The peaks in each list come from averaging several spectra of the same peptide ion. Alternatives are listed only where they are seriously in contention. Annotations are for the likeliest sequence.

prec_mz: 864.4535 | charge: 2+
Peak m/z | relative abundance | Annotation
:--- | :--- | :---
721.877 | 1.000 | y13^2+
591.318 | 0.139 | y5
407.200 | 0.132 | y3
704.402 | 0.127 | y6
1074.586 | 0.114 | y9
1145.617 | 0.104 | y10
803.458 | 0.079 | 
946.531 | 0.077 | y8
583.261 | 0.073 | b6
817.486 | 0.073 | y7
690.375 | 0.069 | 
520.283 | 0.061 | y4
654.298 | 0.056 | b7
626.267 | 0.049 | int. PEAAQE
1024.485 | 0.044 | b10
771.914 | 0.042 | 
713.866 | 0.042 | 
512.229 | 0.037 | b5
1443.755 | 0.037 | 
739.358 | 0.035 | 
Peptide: EGVPEAAQEILAIMTR (prob. 99%)
PTMs: none
Formula: C74H126N20O25S
Monoisotopic mass: 1726.8924 Da
Order not shown by the fragments: E1-V3, P4-E5, M14-R16

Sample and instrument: Species sampled: Zea mays. The peptide ions were fragmented by CID.